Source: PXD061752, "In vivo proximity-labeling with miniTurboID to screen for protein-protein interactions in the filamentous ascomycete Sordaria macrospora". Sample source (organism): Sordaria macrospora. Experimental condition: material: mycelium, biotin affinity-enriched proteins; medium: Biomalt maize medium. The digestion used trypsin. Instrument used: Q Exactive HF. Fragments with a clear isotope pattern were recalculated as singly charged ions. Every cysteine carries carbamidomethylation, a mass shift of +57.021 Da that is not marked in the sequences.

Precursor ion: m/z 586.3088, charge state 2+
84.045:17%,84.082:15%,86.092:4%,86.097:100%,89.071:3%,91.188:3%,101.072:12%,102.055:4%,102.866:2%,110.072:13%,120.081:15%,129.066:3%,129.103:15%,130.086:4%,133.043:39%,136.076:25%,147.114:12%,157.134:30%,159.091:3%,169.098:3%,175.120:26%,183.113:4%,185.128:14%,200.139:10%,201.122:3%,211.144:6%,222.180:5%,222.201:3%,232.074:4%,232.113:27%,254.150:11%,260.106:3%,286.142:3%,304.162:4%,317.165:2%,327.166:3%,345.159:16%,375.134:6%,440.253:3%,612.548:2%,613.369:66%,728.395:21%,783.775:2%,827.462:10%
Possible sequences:
- LACVDPIVER (0.99)
Molecular formula: C50H86N14O16S
Error: -3.1 ppm
Bonds covered: 6 of 9
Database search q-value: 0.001
From protein: xanthine dehydrogenase (SMACR_04084, A0A8S8ZLZ7)
Residues: 1348-1357
Species: Sordaria macrospora
Observed mass: 1170.603 Da
Residues whose order the peaks leave open: L1-A2, P6-V8
Assigned peaks:
- 175.120: y1+
- 304.162: y2+
- 613.369: y5+
- 728.395: y6+
- 827.462: y7+
- 185.128: b2+
- 345.159: b3+
- 157.134: a2+
- 317.165: a3+
- 211.144: internal PI
- 232.074: internal AC
- 232.113: internal CV-CO
- 260.106: internal CV
- 375.134: internal CVD
- 84.045: imm E-H2O
- 86.097: imm L/I
- 102.055: imm E
- 133.043: imm C(cam)